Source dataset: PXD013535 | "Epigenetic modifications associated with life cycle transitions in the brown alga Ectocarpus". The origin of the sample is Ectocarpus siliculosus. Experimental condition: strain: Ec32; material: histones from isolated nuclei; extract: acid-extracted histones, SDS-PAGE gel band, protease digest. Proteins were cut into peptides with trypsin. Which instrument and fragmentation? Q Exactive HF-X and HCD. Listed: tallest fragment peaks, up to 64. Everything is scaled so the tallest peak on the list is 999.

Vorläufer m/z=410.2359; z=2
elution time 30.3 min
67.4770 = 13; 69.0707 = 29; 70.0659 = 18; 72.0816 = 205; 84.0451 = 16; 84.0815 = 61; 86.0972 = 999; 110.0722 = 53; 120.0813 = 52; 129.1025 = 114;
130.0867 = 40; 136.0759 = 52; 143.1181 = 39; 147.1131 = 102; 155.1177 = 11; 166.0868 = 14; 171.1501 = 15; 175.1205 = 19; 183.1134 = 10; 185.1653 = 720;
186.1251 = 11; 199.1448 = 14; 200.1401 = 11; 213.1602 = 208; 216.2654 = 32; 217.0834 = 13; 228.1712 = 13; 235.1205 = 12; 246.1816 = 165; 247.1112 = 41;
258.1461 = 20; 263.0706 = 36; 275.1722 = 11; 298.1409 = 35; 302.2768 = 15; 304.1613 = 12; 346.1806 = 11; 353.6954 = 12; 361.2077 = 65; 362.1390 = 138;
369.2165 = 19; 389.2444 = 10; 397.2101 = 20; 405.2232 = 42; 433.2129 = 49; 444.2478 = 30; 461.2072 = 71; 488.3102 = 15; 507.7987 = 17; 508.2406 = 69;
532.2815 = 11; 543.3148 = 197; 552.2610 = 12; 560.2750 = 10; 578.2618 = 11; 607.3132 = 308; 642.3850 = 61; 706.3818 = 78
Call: IVVM(ox)DVK [0.99]
Modified residues: oxidation on M4 | Elemental formula: C36H66N8O11S | Monoisotopic mass: 818.4572 Da | Protein match: Small ribosomal subunit protein bS16c (rps16, D1J702) | Taxon: Ectocarpus siliculosus | Residues whose order the peaks leave open: none
What each peak is: 72.0816 = immonium V; 84.0815 = immonium K-NH3; 86.0972 = immonium L/I; 129.1025 = y1-H2O; 130.0867 = y1-NH3; 147.1131 = y1; 171.1501 = int. VV-CO; 185.1653 = a2; 199.1448 = int. VV; 213.1602 = b2; 228.1712 = y2-H2O; 246.1816 = y2; 247.1112 = int. VM(ox); 263.0706 = int. M(ox)D; 304.1613 = y5++; 346.1806 = int. VVM(ox); 353.6954 = y6++; 361.2077 = y3; 362.1390 = int. VM(ox)D; 444.2478 = y4-CH4SO; 461.2072 = int. VVM(ox)D; 508.2406 = y4; 543.3148 = y5-CH4SO; 607.3132 = y5; 642.3850 = y6-CH4SO; 706.3818 = y6